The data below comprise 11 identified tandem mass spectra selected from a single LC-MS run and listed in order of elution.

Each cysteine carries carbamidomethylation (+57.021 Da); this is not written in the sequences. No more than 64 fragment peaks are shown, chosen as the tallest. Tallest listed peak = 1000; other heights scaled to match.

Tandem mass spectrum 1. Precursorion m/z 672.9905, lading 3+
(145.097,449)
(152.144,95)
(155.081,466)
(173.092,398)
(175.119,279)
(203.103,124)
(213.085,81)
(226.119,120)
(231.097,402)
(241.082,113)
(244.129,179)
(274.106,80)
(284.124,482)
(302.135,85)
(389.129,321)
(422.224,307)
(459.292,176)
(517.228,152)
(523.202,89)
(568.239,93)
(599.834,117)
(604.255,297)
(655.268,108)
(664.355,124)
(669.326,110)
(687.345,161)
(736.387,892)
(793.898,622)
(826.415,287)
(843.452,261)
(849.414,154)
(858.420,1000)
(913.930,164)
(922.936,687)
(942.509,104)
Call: ATEEDGSEQKVPEATNRR
Estimated confidence: confident, 99%
Bond coverage: 9 of 17
Annotation: 175.119 (y1+) | 843.452 (y7+) | 422.224 (y7++) | 942.509 (y8+) | 599.834 (y10++) | 664.355 (y11++) | 736.387 (y13++) | 793.898 (y14++) | 858.420 (y15++) | 922.936 (y16++) | 173.092 (b2+) | 302.135 (b3+) | 826.415 (y7-NH3+) | 849.414 (y15-H2O++) | 913.930 (y16-H2O++) | 155.081 (b2-H2O+) | 284.124 (b3-H2O+) | 145.097 (a2+) | 203.103 (int(TE-CO)) | 213.085 (int(TE-H2O)) | 231.097 (int(TE)) | 274.106 (int(GSE)) | 389.129 (int(EDGS))

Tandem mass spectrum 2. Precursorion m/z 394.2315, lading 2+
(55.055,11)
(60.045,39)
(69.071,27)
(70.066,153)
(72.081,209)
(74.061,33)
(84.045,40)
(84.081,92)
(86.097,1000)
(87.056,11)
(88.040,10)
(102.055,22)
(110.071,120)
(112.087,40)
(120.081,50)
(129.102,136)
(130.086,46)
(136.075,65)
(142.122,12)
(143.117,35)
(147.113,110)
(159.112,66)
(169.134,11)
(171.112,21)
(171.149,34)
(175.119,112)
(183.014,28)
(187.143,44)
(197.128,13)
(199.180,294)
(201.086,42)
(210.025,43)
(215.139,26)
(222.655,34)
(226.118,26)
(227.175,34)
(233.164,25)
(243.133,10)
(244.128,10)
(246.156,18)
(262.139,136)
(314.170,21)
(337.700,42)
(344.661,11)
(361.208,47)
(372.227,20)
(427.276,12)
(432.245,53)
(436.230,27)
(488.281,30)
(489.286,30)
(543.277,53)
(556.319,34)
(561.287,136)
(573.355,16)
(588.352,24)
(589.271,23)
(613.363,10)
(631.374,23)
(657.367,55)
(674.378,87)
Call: LIEAVDK
Estimated confidence: confident, 99%
Bond coverage: 6 of 6
Annotation: 147.113 (y1+) | 262.139 (y2+) | 361.208 (y3+) | 432.245 (y4+) | 561.287 (y5+) | 674.378 (y6+) | 227.175 (b2+) | 129.102 (y1-H2O+) | 130.086 (y1-NH3+) | 244.128 (y2-H2O+) | 543.277 (y5-H2O+) | 199.180 (a2+) | 143.117 (int(AV-CO)) | 171.112 (int(AV)) | 201.086 (int(EA)) | 215.139 (int(IE-CO)) | 243.133 (int(IE)) | 314.170 (int(IEA)) | 72.081 (Imm-V) | 84.045 (Imm-E-H2O) | 84.081 (Imm-K-NH3) | 86.097 (Imm-L/I) | 88.040 (Imm-D) | 102.055 (Imm-E)

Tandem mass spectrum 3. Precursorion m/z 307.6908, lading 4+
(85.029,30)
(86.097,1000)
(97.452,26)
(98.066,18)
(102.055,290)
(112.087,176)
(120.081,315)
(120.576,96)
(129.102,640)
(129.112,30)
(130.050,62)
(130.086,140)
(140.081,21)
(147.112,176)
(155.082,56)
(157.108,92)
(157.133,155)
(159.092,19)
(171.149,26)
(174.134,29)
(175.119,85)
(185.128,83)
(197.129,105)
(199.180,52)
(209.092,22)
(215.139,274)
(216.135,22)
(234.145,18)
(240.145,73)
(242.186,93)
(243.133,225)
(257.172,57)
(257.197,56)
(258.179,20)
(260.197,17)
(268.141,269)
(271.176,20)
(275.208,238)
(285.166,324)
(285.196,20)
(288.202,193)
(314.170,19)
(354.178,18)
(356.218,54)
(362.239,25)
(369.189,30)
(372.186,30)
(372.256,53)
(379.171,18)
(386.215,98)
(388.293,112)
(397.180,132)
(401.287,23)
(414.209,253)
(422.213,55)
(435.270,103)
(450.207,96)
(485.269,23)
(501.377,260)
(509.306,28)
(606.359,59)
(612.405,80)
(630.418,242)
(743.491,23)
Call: RQEALELIKK
Estimated confidence: confident, 99%
Bond coverage: 8 of 9
Annotation: 147.112 (y1+) | 275.208 (y2+) | 388.293 (y3+) | 501.377 (y4+) | 630.418 (y5+) | 372.256 (y6++) | 285.166 (b2+) | 414.209 (b3+) | 129.102 (y1-H2O+) | 130.086 (y1-NH3+) | 257.197 (y2-H2O+) | 258.179 (y2-NH3+) | 612.405 (y5-H2O+) | 268.141 (b2-NH3+) | 397.180 (b3-NH3+) | 129.112 (a1+) | 257.172 (a2+) | 386.215 (a3+) | 157.133 (int(AL-CO)) | 185.128 (int(AL)) | 215.139 (int(LE-CO)) | 242.186 (int(IK)) | 243.133 (int(LE)) | 314.170 (int(EAL)) | 356.218 (int(LEL)) | 86.097 (Imm-L/I) | 102.055 (Imm-E) | 112.087 (Imm-R-NH3)

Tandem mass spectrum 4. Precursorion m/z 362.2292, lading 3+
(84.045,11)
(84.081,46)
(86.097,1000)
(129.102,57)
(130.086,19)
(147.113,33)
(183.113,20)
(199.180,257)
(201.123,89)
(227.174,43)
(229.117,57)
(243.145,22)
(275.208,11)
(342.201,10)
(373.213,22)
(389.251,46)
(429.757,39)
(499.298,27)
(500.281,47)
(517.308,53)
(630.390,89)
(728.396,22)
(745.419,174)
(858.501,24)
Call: LILDIQNKK
Estimated confidence: confident, 99%
Bond coverage: 7 of 8
Annotation: 147.113 (y1+) | 275.208 (y2+) | 389.251 (y3+) | 517.308 (y4+) | 630.390 (y5+) | 745.419 (y6+) | 373.213 (y6++) | 858.501 (y7+) | 429.757 (y7++) | 227.174 (b2+) | 129.102 (y1-H2O+) | 130.086 (y1-NH3+) | 499.298 (y4-H2O+) | 500.281 (y4-NH3+) | 728.396 (y6-NH3+) | 199.180 (a2+) | 201.123 (int(LD-CO)) | 229.117 (int(LD)) | 243.145 (int(NK)) | 342.201 (int(ILD)) | 84.045 (Imm-Q-NH3) | 84.081 (Imm-K-NH3) | 86.097 (Imm-L/I)

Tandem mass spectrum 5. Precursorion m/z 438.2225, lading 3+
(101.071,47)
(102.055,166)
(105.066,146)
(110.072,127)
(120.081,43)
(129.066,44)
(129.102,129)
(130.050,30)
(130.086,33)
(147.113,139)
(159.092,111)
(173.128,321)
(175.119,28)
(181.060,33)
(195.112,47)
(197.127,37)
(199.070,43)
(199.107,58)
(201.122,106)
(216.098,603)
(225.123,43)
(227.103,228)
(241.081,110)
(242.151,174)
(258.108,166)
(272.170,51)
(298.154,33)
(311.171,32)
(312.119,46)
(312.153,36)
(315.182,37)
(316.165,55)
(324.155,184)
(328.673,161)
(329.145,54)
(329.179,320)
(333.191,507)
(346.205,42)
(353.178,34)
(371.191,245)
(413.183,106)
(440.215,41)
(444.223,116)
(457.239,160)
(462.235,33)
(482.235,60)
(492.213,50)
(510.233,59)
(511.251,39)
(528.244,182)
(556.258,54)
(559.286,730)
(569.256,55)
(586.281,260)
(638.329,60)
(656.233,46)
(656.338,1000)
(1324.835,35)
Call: SQLQEAPPEWK
Estimated confidence: confident, 99%
Bond coverage: 9 of 10
Annotation: 147.113 (y1+) | 333.191 (y2+) | 462.235 (y3+) | 559.286 (y4+) | 656.338 (y5+) | 328.673 (y5++) | 216.098 (b2+) | 329.179 (b3+) | 457.239 (b4+) | 586.281 (b5+) | 129.102 (y1-H2O+) | 130.086 (y1-NH3+) | 315.182 (y2-H2O+) | 316.165 (y2-NH3+) | 444.223 (y3-H2O+) | 638.329 (y5-H2O+) | 199.070 (b2-NH3+) | 311.171 (b3-H2O+) | 312.153 (b3-NH3+) | 440.215 (b4-NH3+) | 569.256 (b5-NH3+) | 195.112 (int(PP)) | 199.107 (int(PE-CO)) | 227.103 (int(PE)) | 242.151 (int(QL)) | 258.108 (int(QE)) | 324.155 (int(PPE)) | 329.145 (int(QEA)) | 353.178 (int(LQE-H2O)) | 371.191 (int(LQE)) | 413.183 (int(PEW)) | 510.233 (int(PPEW)) | 101.071 (Imm-Q) | 102.055 (Imm-E) | 159.092 (Imm-W)

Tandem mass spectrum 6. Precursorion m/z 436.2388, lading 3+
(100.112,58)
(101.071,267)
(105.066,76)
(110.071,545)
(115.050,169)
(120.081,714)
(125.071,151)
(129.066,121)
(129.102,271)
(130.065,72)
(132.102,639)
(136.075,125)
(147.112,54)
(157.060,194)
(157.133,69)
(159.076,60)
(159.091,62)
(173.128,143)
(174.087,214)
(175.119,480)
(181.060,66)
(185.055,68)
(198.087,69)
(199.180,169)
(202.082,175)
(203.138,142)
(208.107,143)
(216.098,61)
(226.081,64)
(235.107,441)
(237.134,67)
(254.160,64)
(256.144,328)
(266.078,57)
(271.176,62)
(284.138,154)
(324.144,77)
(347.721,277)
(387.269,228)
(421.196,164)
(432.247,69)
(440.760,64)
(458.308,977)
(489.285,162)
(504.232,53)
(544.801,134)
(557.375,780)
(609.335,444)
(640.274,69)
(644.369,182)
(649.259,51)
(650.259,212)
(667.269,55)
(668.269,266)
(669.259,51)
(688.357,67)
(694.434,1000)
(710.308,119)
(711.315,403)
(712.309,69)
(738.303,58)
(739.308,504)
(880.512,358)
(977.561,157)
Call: NSQPWHVAVLR
Estimated confidence: confident, 99%
Bond coverage: 8 of 10
Annotation: 175.119 (y1+) | 387.269 (y3+) | 458.308 (y4+) | 557.375 (y5+) | 694.434 (y6+) | 347.721 (y6++) | 880.512 (y7+) | 440.760 (y7++) | 977.561 (y8+) | 489.285 (y8++) | 202.082 (b2+) | 271.176 (y2-NH3+) | 432.247 (y7-NH3++) | 544.801 (y9-NH3++) | 185.055 (b2-NH3+) | 174.087 (a2+) | 198.087 (int(SQ-H2O)) | 216.098 (int(SQ)) | 237.134 (int(HV)) | 256.144 (int(PW-CO)) | 284.138 (int(PW)) | 324.144 (int(WH)) | 421.196 (int(PWH)) | 101.071 (Imm-Q) | 110.071 (Imm-H) | 159.091 (Imm-W)

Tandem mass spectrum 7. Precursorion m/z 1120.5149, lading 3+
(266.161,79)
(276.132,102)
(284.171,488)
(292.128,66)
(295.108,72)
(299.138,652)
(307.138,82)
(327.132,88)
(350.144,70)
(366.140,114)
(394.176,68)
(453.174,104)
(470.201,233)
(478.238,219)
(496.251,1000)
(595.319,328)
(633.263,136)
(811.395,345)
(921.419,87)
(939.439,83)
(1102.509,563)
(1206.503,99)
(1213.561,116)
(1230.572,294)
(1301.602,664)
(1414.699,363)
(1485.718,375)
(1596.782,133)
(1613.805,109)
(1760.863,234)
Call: YYGGGYGSTQATFM[Oxidation]VFQALAQYQTDVPDHK
Estimated confidence: fairly confident, 90%
Bond coverage: 14 of 29
Annotation: 284.171 (y2+) | 496.251 (y4+) | 595.319 (y5+) | 811.395 (y7+) | 939.439 (y8+) | 1102.509 (y9+) | 1230.572 (y10+) | 1301.602 (y11+) | 1414.699 (y12+) | 1485.718 (y13+) | 1613.805 (y14+) | 1760.863 (y15+) | 327.132 (b2+) | 1206.503 (b12+) | 266.161 (y2-H2O+) | 478.238 (y4-H2O+) | 1213.561 (y10-NH3+) | 1596.782 (y14-NH3+) | 366.140 (b3-H2O+) | 299.138 (a2+) | 276.132 (int(FQ)) | 292.128 (int(QY)) | 295.108 (int(FM[Oxidation])) | 350.144 (int(PDH)) | 394.176 (int(FM[Oxidation]V))

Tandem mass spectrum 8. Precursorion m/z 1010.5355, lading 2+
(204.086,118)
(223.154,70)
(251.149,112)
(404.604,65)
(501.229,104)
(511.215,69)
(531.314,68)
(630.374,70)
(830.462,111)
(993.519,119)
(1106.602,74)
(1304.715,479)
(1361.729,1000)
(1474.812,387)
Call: SSNSGLLGPTLYAEVGDVIK
Estimated confidence: fairly confident, 90%
Bond coverage: 8 of 19
Annotation: 531.314 (y5+) | 630.374 (y6+) | 830.462 (y8+) | 993.519 (y9+) | 1106.602 (y10+) | 1304.715 (y12+) | 1361.729 (y13+) | 1474.812 (y14+)

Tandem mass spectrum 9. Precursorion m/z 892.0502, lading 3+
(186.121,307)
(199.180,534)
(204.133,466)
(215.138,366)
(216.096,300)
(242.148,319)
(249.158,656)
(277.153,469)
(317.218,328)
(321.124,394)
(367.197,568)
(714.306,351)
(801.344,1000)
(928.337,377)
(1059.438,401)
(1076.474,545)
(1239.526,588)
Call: QADGPDM[Oxidation]QSLFTQYFQSMTDYGK
Estimated confidence: fairly confident, 90%
Bond coverage: 7 of 22
Annotation: 204.133 (y2+) | 367.197 (y3+) | 714.306 (y6+) | 801.344 (y7+) | 1076.474 (y9+) | 1239.526 (y10+) | 1059.438 (b10+) | 186.121 (y2-H2O+) | 928.337 (b9-H2O+) | 216.096 (int(QS))

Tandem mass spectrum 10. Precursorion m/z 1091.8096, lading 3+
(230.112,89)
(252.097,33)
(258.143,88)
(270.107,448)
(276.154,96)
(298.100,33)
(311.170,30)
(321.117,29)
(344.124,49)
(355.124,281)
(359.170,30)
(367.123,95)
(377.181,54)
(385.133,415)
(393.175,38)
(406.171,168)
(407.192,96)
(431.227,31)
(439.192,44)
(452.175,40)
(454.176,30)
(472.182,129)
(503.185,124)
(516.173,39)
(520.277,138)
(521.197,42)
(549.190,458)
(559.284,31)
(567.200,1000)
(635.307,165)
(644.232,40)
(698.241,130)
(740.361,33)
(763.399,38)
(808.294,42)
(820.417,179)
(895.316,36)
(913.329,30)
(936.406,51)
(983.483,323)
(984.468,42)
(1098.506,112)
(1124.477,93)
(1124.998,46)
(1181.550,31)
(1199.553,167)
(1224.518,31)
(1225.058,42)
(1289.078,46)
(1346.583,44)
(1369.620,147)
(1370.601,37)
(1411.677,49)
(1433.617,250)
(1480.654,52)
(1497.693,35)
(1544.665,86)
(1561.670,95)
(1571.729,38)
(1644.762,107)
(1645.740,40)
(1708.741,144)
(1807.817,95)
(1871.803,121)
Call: [Gln->pyro-Glu]-QADGPDMQSLFTQYFQSM[Oxidation]TDYGKDLMEK
Estimated confidence: confident, 99%
Bond coverage: 20 of 27
Annotation: 276.154 (y2+) | 407.192 (y3+) | 520.277 (y4+) | 635.307 (y5+) | 763.399 (y6+) | 820.417 (y7+) | 983.483 (y8+) | 1098.506 (y9+) | 1199.553 (y10+) | 1346.583 (y11+) | 1433.617 (y12+) | 1561.670 (y13+) | 1708.741 (y14+) | 1871.803 (y15+) | 936.406 (y15++) | 298.100 (b3+) | 355.124 (b4+) | 452.175 (b5+) | 567.200 (b6+) | 698.241 (b7+) | 913.329 (b9+) | 258.143 (y2-H2O+) | 1181.550 (y10-H2O+) | 1369.620 (y12-CH4SO+) | 1807.817 (y15-CH4SO+) | 549.190 (b6-H2O+) | 808.294 (b8-H2O+) | 895.316 (b9-H2O+) | 270.107 (a3+) | 230.112 (int(TQ)) | 344.124 (int(PDM)) | 359.170 (int(FTQ-H2O)) | 377.181 (int(FTQ)) | 385.133 (int(DGPD)) | 393.175 (int(TQY)) | 439.192 (int(QYF)) | 472.182 (int(PDMQ))

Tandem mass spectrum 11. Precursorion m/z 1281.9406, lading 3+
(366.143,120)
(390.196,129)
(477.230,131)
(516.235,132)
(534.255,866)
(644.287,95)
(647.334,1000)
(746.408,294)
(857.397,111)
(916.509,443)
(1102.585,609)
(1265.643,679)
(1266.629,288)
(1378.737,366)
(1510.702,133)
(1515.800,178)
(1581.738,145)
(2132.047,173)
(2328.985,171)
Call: ASEDLQNVAHNSLMAMAEETGEHLYWGLVLGSQDK
Estimated confidence: fairly confident, 90%
Bond coverage: 16 of 34
Annotation: 390.196 (y3+) | 477.230 (y4+) | 534.255 (y5+) | 647.334 (y6+) | 746.408 (y7+) | 916.509 (y9+) | 1102.585 (y10+) | 1265.643 (y11+) | 1378.737 (y12+) | 1515.800 (y13+) | 2132.047 (y19+) | 516.235 (b5+) | 644.287 (b6+) | 857.397 (b8+) | 1510.702 (b14+) | 1581.738 (b15+) | 2328.985 (b22+)

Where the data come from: Peptides were produced with trypsin as the protease. Instrument of acquisition: Q Exactive Plus.